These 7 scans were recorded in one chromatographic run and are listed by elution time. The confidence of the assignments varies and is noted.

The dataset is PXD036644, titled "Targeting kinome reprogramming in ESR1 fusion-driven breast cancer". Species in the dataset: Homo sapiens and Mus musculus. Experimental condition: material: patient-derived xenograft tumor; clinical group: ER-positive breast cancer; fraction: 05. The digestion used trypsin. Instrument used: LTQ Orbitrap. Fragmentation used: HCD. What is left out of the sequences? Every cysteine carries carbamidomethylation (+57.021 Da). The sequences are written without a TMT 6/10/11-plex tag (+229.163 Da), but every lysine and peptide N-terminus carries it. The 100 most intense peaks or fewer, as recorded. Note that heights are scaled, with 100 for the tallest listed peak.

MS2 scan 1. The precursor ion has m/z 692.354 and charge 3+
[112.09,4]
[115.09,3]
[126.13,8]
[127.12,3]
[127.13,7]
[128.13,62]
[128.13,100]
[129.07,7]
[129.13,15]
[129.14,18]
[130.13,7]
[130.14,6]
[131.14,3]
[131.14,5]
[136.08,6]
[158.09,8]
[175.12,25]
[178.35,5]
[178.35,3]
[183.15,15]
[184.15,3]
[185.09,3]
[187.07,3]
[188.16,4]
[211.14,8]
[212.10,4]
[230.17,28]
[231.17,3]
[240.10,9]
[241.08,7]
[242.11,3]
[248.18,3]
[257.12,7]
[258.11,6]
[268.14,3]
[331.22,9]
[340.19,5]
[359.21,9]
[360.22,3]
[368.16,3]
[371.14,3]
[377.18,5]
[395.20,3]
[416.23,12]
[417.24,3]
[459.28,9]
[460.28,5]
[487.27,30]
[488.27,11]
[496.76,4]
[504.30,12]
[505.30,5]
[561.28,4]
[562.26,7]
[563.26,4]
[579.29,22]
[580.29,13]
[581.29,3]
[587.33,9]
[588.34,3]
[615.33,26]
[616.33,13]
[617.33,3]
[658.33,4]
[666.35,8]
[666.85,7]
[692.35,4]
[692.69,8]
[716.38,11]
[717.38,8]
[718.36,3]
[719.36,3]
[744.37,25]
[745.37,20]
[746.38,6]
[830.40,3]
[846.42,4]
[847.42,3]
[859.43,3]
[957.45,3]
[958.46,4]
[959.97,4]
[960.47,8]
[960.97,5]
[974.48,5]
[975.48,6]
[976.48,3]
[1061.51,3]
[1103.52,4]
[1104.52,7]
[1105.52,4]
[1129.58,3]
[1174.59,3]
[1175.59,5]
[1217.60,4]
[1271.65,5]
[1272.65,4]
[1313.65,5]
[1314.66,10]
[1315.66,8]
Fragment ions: 112.09: R-NH3 immonium | 126.13: tag reporter | 127.12: tag reporter | 127.13: tag reporter | 128.13: tag reporter | 128.13: tag reporter | 129.07: GA internal | 129.13: tag reporter | 129.14: tag reporter | 130.13: tag reporter | 130.14: tag reporter | 131.14: tag reporter | 131.14: tag reporter | 136.08: Y immonium | 158.09: y1-NH3 | 175.12: y1 | 183.15: PL-CO internal | 184.15: PL-CO internal 13C | 185.09: PS internal | 211.14: PL internal | 230.17: cleaved tag | 231.17: cleaved tag 13C | 240.10: QE-H2O internal | 242.11: PSG internal | 257.12: QQ internal | 258.11: QE internal | 331.22: a1 | 340.19: EPL internal | 359.21: b1 | 360.22: b1 13C | 395.20: y3 | 416.23: b2 | 417.24: b2 13C | 459.28: a3 | 460.28: a3 13C | 487.27: b3 | 488.27: b3 13C | 561.28: y5-H2O | 562.26: y5-NH3 | 563.26: y5-NH3 13C | 579.29: y5 | 580.29: y5 13C | 581.29: y5 13C2 | 587.33: a4 | 588.34: a4 13C | 615.33: b4 | 616.33: b4 13C | 617.33: b4 13C2 | 716.38: a5 | 717.38: a5 13C | 718.36: y6-NH3 | 719.36: y6-NH3 13C | 744.37: b5 | 745.37: b5 13C | 746.38: b5 13C2 | 846.42: y7-NH3 | 847.42: y7-NH3 13C | 974.48: y8-NH3 | 975.48: y8-NH3 13C | 976.48: y8-NH3 13C2 | 1103.52: y9-NH3 | 1104.52: y9-NH3 13C | 1105.52: y9-NH3 13C2 | 1313.65: y11-NH3 | 1314.66: y11-NH3 13C | 1315.66: y11-NH3 13C2
Best match: EGAQEPLEQQRPSGYR with an M+1 precursor
Confidence: 90%

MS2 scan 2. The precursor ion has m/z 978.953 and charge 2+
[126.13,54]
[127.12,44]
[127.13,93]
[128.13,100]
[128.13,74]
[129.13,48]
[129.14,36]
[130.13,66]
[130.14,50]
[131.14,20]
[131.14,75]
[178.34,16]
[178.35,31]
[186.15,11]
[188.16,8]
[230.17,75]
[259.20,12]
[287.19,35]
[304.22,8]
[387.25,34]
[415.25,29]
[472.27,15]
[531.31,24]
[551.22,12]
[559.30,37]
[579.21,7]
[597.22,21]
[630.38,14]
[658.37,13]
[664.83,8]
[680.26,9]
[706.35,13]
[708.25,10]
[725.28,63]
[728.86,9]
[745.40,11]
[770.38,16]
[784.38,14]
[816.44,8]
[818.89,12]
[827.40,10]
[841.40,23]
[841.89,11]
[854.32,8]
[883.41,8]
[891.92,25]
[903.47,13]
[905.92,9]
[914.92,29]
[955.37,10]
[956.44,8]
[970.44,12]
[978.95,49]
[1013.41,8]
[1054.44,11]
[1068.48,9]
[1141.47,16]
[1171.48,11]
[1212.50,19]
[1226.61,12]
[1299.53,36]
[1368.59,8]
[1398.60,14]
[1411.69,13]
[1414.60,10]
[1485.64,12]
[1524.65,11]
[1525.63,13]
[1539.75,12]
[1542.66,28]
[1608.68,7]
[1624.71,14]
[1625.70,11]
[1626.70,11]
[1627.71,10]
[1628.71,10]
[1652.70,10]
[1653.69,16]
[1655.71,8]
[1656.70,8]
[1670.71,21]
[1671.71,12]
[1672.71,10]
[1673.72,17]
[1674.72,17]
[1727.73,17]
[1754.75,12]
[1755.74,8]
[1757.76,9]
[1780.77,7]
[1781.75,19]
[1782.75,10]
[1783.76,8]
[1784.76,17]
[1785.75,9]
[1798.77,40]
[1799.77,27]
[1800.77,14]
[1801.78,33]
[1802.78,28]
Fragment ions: 126.13: tag reporter | 127.12: tag reporter | 127.13: tag reporter | 128.13: tag reporter | 128.13: tag reporter | 129.13: tag reporter | 129.14: tag reporter | 130.13: tag reporter | 130.14: tag reporter | 131.14: tag reporter | 131.14: tag reporter | 230.17: cleaved tag | 259.20: a1 | 287.19: b1 | 387.25: a2 | 415.25: b2 | 472.27: b3 | 531.31: a4 | 559.30: b4 | 630.38: a5 | 658.37: b5 | 708.25: y6-NH3 | 725.28: y6 | 745.40: b6 | 816.44: b7 | 854.32: y7 | 903.47: b8 | 955.37: y8 | 970.44: prec-NH3++ | 978.95: prec++ | 1054.44: y9 | 1141.47: y10 | 1212.50: y11 | 1299.53: y12 | 1398.60: y13 | 1485.64: y14 | 1524.65: y15-H2O | 1525.63: y15-NH3 | 1542.66: y15 | 1652.70: y16-H2O | 1653.69: y16-NH3 | 1670.71: y16 | 1671.71: y16 13C | 1672.71: y16 13C2 | 1673.72: y16 13C3
Best match: GQGSVSASVTEGQQNEQ + a sodium ion in place of a proton (+21.982 Da) (site open)
Confidence: 90%

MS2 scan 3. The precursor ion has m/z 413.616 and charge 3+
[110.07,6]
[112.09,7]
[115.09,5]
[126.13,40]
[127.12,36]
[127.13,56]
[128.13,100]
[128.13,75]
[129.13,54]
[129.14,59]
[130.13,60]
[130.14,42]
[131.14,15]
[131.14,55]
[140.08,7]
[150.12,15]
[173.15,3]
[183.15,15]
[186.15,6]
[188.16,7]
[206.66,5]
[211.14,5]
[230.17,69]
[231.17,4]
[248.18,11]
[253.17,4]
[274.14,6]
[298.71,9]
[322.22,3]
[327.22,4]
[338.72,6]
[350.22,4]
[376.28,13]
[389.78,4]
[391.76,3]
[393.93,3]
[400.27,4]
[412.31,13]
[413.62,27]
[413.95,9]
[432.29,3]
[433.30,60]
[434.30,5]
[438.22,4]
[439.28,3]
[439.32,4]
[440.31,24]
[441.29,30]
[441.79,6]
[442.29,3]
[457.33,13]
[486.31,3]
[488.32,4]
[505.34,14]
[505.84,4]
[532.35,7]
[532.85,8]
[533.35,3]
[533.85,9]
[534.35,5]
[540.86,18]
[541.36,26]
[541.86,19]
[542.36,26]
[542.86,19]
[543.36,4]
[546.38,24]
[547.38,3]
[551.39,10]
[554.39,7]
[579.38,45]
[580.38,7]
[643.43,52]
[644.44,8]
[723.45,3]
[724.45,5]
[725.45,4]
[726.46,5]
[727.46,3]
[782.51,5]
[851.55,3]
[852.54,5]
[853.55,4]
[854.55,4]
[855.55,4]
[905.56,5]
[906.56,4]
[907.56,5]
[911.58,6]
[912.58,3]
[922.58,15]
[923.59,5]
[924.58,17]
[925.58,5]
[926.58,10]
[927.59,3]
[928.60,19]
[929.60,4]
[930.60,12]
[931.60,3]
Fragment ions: 112.09: R-NH3 immonium | 126.13: tag reporter | 127.12: tag reporter | 127.13: tag reporter | 128.13: tag reporter | 128.13: tag reporter | 129.13: tag reporter | 129.14: tag reporter | 130.13: tag reporter | 130.14: tag reporter | 131.14: tag reporter | 131.14: tag reporter | 230.17: cleaved tag | 231.17: cleaved tag 13C | 298.71: b3++ | 322.22: y4++ | 327.22: b1 | 338.72: b4-NH3++ | 376.28: y1 | 391.76: y5-NH3++ | 400.27: y5++ | 413.62: prec+++ | 413.95: prec+++ 13C | 433.30: y2 | 434.30: y2 13C | 440.31: b2 | 546.38: y3 | 547.38: y3 13C | 579.38: b3-NH3 | 580.38: b3-NH3 13C | 643.43: y4 | 644.44: y4 13C | 782.51: y5-NH3
Best match: PLRPLGK
Confidence: 99%

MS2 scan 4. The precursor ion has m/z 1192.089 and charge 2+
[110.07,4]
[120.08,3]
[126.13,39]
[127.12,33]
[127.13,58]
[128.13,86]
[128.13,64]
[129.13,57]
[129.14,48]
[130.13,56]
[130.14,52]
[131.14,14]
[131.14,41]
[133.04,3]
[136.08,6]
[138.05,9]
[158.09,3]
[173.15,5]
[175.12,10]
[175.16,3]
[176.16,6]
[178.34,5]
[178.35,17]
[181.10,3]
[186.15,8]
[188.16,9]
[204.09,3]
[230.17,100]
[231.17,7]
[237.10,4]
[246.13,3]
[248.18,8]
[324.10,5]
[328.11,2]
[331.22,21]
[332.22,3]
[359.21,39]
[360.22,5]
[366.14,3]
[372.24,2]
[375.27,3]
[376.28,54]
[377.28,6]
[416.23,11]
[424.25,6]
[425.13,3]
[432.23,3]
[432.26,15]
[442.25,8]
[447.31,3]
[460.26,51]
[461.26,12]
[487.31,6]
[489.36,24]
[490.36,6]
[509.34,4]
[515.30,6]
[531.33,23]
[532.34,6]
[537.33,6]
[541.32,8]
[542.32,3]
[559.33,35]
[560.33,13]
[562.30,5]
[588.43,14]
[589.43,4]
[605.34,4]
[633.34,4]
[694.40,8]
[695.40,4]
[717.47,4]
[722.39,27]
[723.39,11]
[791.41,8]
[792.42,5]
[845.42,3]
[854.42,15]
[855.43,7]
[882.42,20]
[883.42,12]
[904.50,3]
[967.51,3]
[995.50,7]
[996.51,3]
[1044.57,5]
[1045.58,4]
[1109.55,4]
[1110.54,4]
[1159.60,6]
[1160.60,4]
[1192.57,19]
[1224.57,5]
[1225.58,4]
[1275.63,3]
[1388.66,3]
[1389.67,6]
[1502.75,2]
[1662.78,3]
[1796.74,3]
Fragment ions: 126.13: tag reporter | 127.12: tag reporter | 127.13: tag reporter | 128.13: tag reporter | 128.13: tag reporter | 129.13: tag reporter | 129.14: tag reporter | 130.13: tag reporter | 130.14: tag reporter | 131.14: tag reporter | 131.14: tag reporter | 133.04: C(cam) immonium | 136.08: Y immonium | 230.17: cleaved tag | 231.17: cleaved tag 13C | 324.10: YC internal | 328.11: D(-18.01)ET internal | 331.22: a1 | 332.22: a1 13C | 359.21: b1 | 360.22: b1 13C | 376.28: y1 | 377.28: y1 13C | 432.26: a2 | 442.25: b2-H2O | 460.26: b2 | 461.26: b2 13C | 489.36: y2 | 490.36: y2 13C | 531.33: a3 | 532.34: a3 13C | 541.32: b3-H2O | 542.32: b3-H2O 13C | 559.33: b3 | 560.33: b3 13C | 588.43: y3 | 589.43: y3 13C | 694.40: a4 | 695.40: a4 13C | 717.47: y4 | 722.39: b4 | 723.39: b4 13C | 854.42: a5 | 855.43: a5 13C | 882.42: b5 | 883.42: b5 13C | 967.51: a6 | 995.50: b6 | 996.51: b6 13C | 1044.57: y7 | 1045.58: y7 13C | 1109.55: b7 | 1110.54: b7 13C | 1159.60: y8 | 1160.60: y8 13C | 1224.57: b8 | 1225.58: b8 13C | 1388.66: y10
Best match: ETVYCLNDDD(-18.01)ETEVLK
Confidence: 60%
Other possibilities: ETVYCLNDDDET(-18.01)EVLK (20%); ETVYCLNDDDE(-18.01)TEVLK (5%)

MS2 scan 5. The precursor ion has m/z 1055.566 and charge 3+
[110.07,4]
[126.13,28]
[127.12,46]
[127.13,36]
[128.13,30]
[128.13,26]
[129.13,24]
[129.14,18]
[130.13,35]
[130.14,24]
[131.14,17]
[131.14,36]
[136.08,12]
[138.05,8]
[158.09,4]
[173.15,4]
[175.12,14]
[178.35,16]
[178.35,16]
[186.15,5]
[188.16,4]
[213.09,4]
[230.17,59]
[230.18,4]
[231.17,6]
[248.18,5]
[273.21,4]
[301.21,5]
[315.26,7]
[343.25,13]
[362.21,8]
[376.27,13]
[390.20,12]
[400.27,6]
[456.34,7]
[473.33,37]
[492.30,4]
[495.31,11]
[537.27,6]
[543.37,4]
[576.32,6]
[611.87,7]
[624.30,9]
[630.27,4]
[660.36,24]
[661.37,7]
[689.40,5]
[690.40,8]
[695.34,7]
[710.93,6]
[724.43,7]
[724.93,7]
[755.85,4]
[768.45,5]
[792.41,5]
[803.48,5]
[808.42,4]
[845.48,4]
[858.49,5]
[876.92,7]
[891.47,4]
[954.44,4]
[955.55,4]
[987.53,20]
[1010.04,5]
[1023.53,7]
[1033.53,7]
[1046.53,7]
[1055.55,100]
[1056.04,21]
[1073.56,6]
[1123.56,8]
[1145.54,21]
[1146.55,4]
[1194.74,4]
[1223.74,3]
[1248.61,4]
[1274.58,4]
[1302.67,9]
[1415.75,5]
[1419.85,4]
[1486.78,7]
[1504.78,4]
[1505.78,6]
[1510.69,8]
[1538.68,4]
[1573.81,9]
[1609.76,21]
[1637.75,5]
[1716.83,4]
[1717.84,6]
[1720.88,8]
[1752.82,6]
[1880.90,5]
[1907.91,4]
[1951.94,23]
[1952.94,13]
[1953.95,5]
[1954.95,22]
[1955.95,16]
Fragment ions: 126.13: tag reporter | 127.12: tag reporter | 127.13: tag reporter | 128.13: tag reporter | 128.13: tag reporter | 129.13: tag reporter | 129.14: tag reporter | 130.13: tag reporter | 130.14: tag reporter | 131.14: tag reporter | 131.14: tag reporter | 158.09: y1-NH3 | 175.12: y1 | 230.17: cleaved tag | 231.17: cleaved tag 13C | 273.21: a1 | 301.21: b1 | 400.27: b2 | 611.87: b9++ | 660.36: y6 | 661.37: y6 13C | 724.43: b11++ | 724.93: b11++ 13C | 768.45: b5-NH3 | 1248.61: y11 | 1486.78: b26-H2O++ | 1717.84: y16
Best match: AVQTRPVLQPQPGSLN(+0.98)SSIWDGSEVLR
Confidence: 55%
Other possibilities: AVQTRPVLQPQPGSLNSSIWDGSEVLR with an M+1 precursor (10%)

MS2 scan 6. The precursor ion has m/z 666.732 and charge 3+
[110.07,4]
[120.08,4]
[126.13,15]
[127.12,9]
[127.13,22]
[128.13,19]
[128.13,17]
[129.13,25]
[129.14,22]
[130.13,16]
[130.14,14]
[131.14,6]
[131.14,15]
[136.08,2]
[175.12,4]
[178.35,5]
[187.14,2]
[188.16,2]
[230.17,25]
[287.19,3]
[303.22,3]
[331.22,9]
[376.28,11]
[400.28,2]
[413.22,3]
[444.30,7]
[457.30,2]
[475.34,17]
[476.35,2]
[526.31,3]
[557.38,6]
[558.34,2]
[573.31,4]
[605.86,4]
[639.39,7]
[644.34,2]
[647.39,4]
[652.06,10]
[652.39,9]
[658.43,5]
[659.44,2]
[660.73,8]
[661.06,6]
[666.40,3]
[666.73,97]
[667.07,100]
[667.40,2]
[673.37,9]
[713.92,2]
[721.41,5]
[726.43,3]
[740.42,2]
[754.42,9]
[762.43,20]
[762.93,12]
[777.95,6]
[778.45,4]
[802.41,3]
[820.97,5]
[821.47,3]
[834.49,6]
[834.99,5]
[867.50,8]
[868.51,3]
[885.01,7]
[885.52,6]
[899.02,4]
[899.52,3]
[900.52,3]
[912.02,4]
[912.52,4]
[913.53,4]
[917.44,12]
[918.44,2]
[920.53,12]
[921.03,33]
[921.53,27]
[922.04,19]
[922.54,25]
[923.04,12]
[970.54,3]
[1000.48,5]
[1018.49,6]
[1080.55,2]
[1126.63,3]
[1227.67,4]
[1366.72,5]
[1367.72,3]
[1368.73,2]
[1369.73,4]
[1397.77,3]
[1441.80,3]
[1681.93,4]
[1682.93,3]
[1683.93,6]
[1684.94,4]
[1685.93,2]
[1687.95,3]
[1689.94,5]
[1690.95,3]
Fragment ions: no assignments
Best match: no reliable match

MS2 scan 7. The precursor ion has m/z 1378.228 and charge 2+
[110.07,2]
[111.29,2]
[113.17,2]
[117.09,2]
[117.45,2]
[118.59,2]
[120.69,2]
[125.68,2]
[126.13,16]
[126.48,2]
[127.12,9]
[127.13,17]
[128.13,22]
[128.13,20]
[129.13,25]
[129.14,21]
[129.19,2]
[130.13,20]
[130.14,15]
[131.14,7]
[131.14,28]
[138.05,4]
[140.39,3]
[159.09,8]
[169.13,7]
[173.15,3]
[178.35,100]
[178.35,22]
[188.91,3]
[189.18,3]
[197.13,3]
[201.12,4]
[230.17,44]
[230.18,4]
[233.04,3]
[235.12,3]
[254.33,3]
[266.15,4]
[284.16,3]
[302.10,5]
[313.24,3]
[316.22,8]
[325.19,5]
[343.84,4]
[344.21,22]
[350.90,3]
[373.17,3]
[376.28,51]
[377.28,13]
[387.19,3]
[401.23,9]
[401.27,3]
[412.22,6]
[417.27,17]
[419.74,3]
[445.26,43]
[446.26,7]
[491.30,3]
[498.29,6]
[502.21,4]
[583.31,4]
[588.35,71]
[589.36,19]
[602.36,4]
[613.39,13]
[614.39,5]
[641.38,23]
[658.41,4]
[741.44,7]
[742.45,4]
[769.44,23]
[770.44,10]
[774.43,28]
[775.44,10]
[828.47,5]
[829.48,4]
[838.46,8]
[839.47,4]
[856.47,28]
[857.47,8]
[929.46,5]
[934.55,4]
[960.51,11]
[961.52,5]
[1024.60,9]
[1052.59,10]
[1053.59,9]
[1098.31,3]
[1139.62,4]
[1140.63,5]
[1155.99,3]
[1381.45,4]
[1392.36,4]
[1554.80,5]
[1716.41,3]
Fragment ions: 126.13: tag reporter | 127.12: tag reporter | 127.13: tag reporter | 128.13: tag reporter | 128.13: tag reporter | 129.13: tag reporter | 129.14: tag reporter | 130.13: tag reporter | 130.14: tag reporter | 131.14: tag reporter | 131.14: tag reporter | 159.09: W immonium | 169.13: PV-CO internal | 197.13: PV internal | 201.12: SL internal | 230.17: cleaved tag | 266.15: SPV-H2O internal | 284.16: SPV internal | 302.10: GED internal | 316.22: a1 | 325.19: PVQ internal | 344.21: b1 | 373.17: WW internal | 376.28: y1 | 377.28: y1 13C | 387.19: SLGE internal | 412.22: PVQS internal | 417.27: a2 | 445.26: b2 | 446.26: b2 13C | 491.30: y2 | 583.31: PVSLGE internal | 588.35: y3 | 589.36: y3 13C | 613.39: a4 | 614.39: a4 13C | 641.38: b4 | 741.44: a5 | 742.45: a5 13C | 769.44: b5 | 770.44: b5 13C | 774.43: y4 | 775.44: y4 13C | 828.47: a6 | 829.48: a6 13C | 838.46: b6-H2O | 839.47: b6-H2O 13C | 856.47: b6 | 857.47: b6 13C | 960.51: y5 | 961.52: y5 13C | 1024.60: a8 | 1052.59: b8 | 1053.59: b8 13C | 1139.62: b9 | 1140.63: b9 13C
Best match: NTPVQSPVSLGEDLQWWPDK with an M+1 precursor
Confidence: 98%